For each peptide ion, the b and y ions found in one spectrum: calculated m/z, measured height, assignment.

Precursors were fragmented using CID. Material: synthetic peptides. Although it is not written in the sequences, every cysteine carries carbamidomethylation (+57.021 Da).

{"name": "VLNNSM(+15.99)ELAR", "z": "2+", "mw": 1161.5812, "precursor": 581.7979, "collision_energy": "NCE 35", "mz": [950.436, 475.722, 722.350, 532.264, 836.393, 635.318, 213.160, 246.156, 488.283, 359.240, 327.203, 988.477, 441.246, 917.440, 528.278, 175.119, 804.356, 418.700, 675.313, 1063.520, 361.679, 318.163], "rel": [100, 75, 37, 35, 34, 20, 17, 15, 12, 9, 9, 7, 7, 6, 5, 5, 3, 2, 2, 2, 1, 1], "assignment": ["y8", "y8^2", "y6", "y9^2", "y7", "y5", "b2", "y2", "y4", "y3", "b3", "b9", "b4", "b8", "b5", "y1", "b7", "y7^2", "b6", "y9", "y6^2", "y5^2"]}

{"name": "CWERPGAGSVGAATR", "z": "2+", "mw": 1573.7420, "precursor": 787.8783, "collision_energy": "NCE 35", "mz": [943.496, 550.302, 550.751, 632.261, 718.384, 1400.638, 347.117, 347.204, 476.160, 614.780, 614.823, 707.863, 1100.494, 1299.590, 1228.553, 1228.639, 475.262, 579.261, 661.363, 650.299, 574.331, 846.443, 501.217, 1157.516, 472.251, 1001.426, 857.372, 729.314, 914.394, 395.214, 418.241, 276.167, 429.190, 1099.597, 331.185, 789.421], "rel": [100, 44, 44, 27, 12, 12, 10, 10, 10, 9, 9, 9, 9, 8, 8, 8, 7, 6, 6, 6, 6, 5, 5, 5, 4, 4, 4, 3, 3, 2, 2, 1, 1, 1, 1, 1], "assignment": ["y11", "y12^2", "b10^2", "b4", "y8", "b14", "b2", "y3", "b3", "b12^2", "y13^2", "y14^2", "b10", "b13", "b12", "y13", "y5", "b11^2", "y7", "b13^2", "y6", "y10", "b9^2", "b11", "y11^2", "b9", "b7", "b5", "b8", "y9^2", "y4", "y2", "b7^2", "y12", "y7^2", "y9"]}

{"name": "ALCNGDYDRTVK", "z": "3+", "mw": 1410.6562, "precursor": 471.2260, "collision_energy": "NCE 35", "mz": [614.275, 534.259, 459.202, 185.128, 670.817, 391.214, 345.159, 633.283, 631.250, 477.238, 618.357, 503.330, 252.169, 516.224, 147.113, 533.225, 781.420, 246.181, 794.314, 309.682, 347.229, 909.341, 896.447, 953.469, 1067.512, 1065.442, 174.118], "rel": [100, 11, 5, 4, 3, 2, 2, 1, 1, 1, 1, 1, 1, 1, 1, 1, 1, 1, 1, 1, 1, 1, 1, 1, 1, 1, 1], "assignment": ["y10^2", "y9^2", "b4", "b2", "y11^2", "y6^2", "b3", "b11^2", "b6", "y8^2", "y5", "y4", "y4^2", "b5", "y1", "b9^2", "y6", "y2", "b7", "y5^2", "y3", "b8", "y7", "y8", "y9", "b9", "y3^2"]}

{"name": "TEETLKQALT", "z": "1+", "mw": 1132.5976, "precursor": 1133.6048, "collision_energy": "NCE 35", "mz": [1014.547, 901.463, 830.425, 574.272, 903.515, 560.340, 702.367, 774.472, 673.424, 1032.557, 461.188, 360.140, 432.245], "rel": [100, 36, 32, 10, 7, 7, 6, 3, 2, 2, 2, 2, 1], "assignment": ["b9", "b8", "b7", "b5", "y8", "y5", "b6", "y7", "y6", "y9", "b4", "b3", "y4"]}

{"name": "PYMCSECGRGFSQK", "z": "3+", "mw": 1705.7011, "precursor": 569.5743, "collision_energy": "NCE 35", "mz": [723.800, 805.331, 658.280, 261.123, 578.264, 470.227, 552.195, 780.805, 392.164, 716.776, 534.748, 768.269, 362.203, 390.212, 939.447, 779.416, 722.394, 275.171, 509.272, 1155.521, 639.227, 928.300, 599.726, 1141.422, 361.701, 1068.489, 1315.552, 255.140, 1345.512, 1432.544, 1198.444, 985.321, 1446.592], "rel": [100, 38, 25, 10, 4, 4, 3, 2, 2, 2, 1, 1, 1, 1, 1, 1, 1, 1, 1, 1, 1, 1, 1, 1, 1, 1, 1, 1, 1, 1, 1, 1, 1], "assignment": ["y12^2", "y13^2", "y11^2", "b2", "y10^2", "y8^2", "b4", "b13^2", "b3", "b12^2", "y9^2", "b6", "y3", "y7^2", "y8", "y7", "y6", "y2", "y4", "y10", "b5", "b7", "b10^2", "b9", "y6^2", "y9", "y11", "y4^2", "b11", "b12", "b10", "b8", "y12"]}

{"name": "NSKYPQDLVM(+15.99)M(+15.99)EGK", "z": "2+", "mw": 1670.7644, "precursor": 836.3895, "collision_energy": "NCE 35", "mz": [1179.538, 493.241, 1342.602, 735.852, 627.248, 1045.531, 330.177, 671.805, 726.316, 779.368, 763.337, 718.352, 1468.645, 590.273, 590.293, 954.427, 946.463, 480.212, 734.826, 839.400, 333.177, 1339.602, 1082.486, 1525.666, 1192.567, 1470.697, 523.269, 420.204, 670.305], "rel": [100, 47, 23, 15, 11, 9, 8, 7, 7, 6, 5, 4, 4, 4, 4, 4, 3, 2, 2, 2, 1, 1, 1, 1, 1, 1, 1, 1, 1], "assignment": ["y10", "b4", "y11", "y12^2", "y5", "b9", "b3", "y11^2", "y6", "y13^2", "b13^2", "b6", "b12", "y10^2", "b5", "y8", "b8", "y4", "b12^2", "y7", "y3", "b11", "y9", "b13", "b10", "y12", "b9^2", "y7^2", "b11^2"]}

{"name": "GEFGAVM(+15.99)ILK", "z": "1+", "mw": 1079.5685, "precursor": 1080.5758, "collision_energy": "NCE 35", "mz": [894.512, 934.470, 821.386, 520.316, 708.302, 619.385, 690.422, 747.443, 561.267, 373.281, 462.198, 1023.554, 334.140, 391.161], "rel": [100, 94, 73, 49, 32, 27, 23, 19, 18, 14, 9, 2, 2, 1], "assignment": ["y8", "b9", "b8", "y4", "b7", "y5", "y6", "y7", "b6", "y3", "b5", "y9", "b3", "b4"]}

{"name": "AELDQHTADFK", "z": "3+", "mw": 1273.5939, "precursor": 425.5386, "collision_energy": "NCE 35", "mz": [537.764, 201.087, 481.222, 602.286, 294.181, 491.217, 314.171, 581.293, 359.680, 409.208, 347.661, 398.185, 718.352, 564.751, 147.113, 480.245, 433.704, 429.198, 291.150, 557.257, 846.410, 694.315, 205.108, 981.427, 240.626, 961.437, 795.363, 866.400], "rel": [100, 11, 9, 7, 5, 4, 1, 1, 1, 1, 1, 1, 1, 1, 1, 1, 1, 1, 1, 1, 1, 1, 1, 1, 1, 1, 1, 1], "assignment": ["y9^2", "b2", "y8^2", "y10^2", "y2", "b9^2", "b3", "y5", "y6^2", "y3", "b6^2", "b7^2", "y6", "b10^2", "y1", "y4", "b8^2", "b4", "y5^2", "b5", "y7", "b6", "y3^2", "b9", "y4^2", "y8", "b7", "b8"]}

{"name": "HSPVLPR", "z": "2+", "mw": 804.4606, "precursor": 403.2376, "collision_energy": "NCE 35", "mz": [581.377, 225.098, 668.409, 385.256, 322.151, 334.708, 484.324, 175.119, 291.192, 272.172, 534.303, 421.219, 631.356, 316.182, 242.666, 211.113], "rel": [100, 59, 16, 13, 8, 6, 2, 2, 2, 1, 1, 1, 1, 1, 1, 1], "assignment": ["y5", "b2", "y6", "y3", "b3", "y6^2", "y4", "y1", "y5^2", "y2", "b5", "b4", "b6", "b6^2", "y4^2", "b4^2"]}

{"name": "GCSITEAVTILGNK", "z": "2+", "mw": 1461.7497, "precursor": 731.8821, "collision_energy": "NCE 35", "mz": [1045.589, 645.393, 431.261, 815.499, 818.371, 944.541, 744.461, 318.177, 544.345, 1145.587, 1245.705, 1032.503, 919.419, 719.303, 1158.673, 648.266, 418.175, 519.223, 1202.609, 305.091, 261.156, 1316.651, 703.371, 218.059, 623.356, 579.840, 523.298, 408.253], "rel": [100, 95, 58, 53, 49, 37, 34, 34, 32, 28, 27, 22, 22, 18, 14, 12, 7, 6, 6, 5, 5, 5, 4, 4, 3, 1, 1, 1], "assignment": ["y10", "y6", "y4", "y8", "b8", "y9", "y7", "y3", "y5", "b11", "y12", "b10", "b9", "b7", "y11", "b6", "b4", "b5", "b12", "b3", "y2", "b13", "y13^2", "b2", "y12^2", "y11^2", "y10^2", "y8^2"]}

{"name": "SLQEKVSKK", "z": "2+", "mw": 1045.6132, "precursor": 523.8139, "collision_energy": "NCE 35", "mz": [900.515, 685.388, 718.446, 589.403, 846.504, 480.298, 423.756, 461.308, 458.225, 586.320, 772.420, 201.123, 362.240, 329.182, 450.761, 275.208, 359.727, 293.663, 295.205, 147.113, 343.198], "rel": [100, 74, 65, 64, 64, 52, 52, 49, 38, 37, 36, 35, 22, 16, 15, 12, 10, 5, 3, 2, 1], "assignment": ["b8", "b6", "y6", "y5", "y7", "y8^2", "y7^2", "y4", "b4", "b5", "b7", "b2", "y3", "b3", "b8^2", "y2", "y6^2", "b5^2", "y5^2", "y1", "b6^2"]}

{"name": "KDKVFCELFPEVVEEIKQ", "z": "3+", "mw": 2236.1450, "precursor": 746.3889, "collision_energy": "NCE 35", "mz": [1046.045, 1070.573, 981.998, 535.790, 1167.587, 584.297, 925.456, 796.413, 697.345, 609.324, 646.341, 1020.518, 844.477, 973.520, 510.763, 471.293, 618.361, 1217.641, 275.171, 632.823, 388.255, 1055.032, 860.934, 517.298, 778.392, 907.434, 997.519, 454.221, 372.224, 810.403, 883.937, 730.388, 244.129, 487.264, 373.208, 1492.750, 1330.725, 933.471, 1393.682, 1591.819, 259.153, 1459.768, 1264.639, 1720.861, 1849.904, 746.879, 1619.799, 236.150, 1962.988], "rel": [100, 76, 68, 58, 52, 47, 42, 31, 18, 17, 16, 15, 15, 11, 11, 10, 10, 9, 8, 8, 8, 7, 6, 6, 5, 4, 4, 3, 3, 2, 2, 2, 1, 1, 1, 1, 1, 1, 1, 1, 1, 1, 1, 1, 1, 1, 1, 1, 1], "assignment": ["b17^2", "y9", "b16^2", "y9^2", "b9", "b9^2", "b15^2", "b13^2", "b11^2", "y10^2", "y5", "b8", "y7", "y8", "b8^2", "b4", "b5", "y10", "y2", "b10^2", "y3", "y17^2", "b14^2", "y4", "b6", "b7", "y16^2", "b7^2", "b3", "y13^2", "y14^2", "y12^2", "b2", "y8^2", "y6^2", "b12", "y11", "y15^2", "b11", "b13", "y4^2", "y12", "b10", "b14", "b15", "b12^2", "y13", "b4^2", "b16"]}

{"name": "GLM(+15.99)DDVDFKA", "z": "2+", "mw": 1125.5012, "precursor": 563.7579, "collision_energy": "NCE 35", "mz": [478.705, 909.366, 809.368, 647.271, 956.403, 480.245, 365.218, 519.234, 218.150, 762.297, 548.202, 318.148, 694.341, 579.314, 535.247, 433.175, 171.113, 1037.461, 405.187, 290.160], "rel": [100, 51, 42, 33, 31, 28, 25, 21, 18, 18, 9, 9, 9, 8, 6, 5, 3, 1, 1, 1], "assignment": ["y8^2", "b8", "y7", "b6", "y8", "y4", "y3", "b9^2", "y2", "b7", "b5", "b3", "y6", "y5", "y9^2", "b4", "b2", "b9", "y7^2", "y5^2"]}

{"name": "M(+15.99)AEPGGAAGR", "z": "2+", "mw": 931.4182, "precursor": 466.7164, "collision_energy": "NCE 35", "mz": [585.310, 348.122, 219.080, 714.353, 216.122, 303.178, 431.236, 630.255, 293.159, 357.680, 701.292, 374.215, 232.140, 488.258, 502.197, 175.119, 785.390, 559.218, 393.199, 758.314], "rel": [100, 51, 26, 10, 5, 3, 3, 2, 2, 2, 2, 2, 2, 2, 2, 1, 1, 1, 1, 1], "assignment": ["y7", "b3", "b2", "y8", "y5^2", "y3", "y5", "b7", "y7^2", "y8^2", "b8", "y4", "y2", "y6", "b5", "y1", "y9", "b6", "y9^2", "b9"]}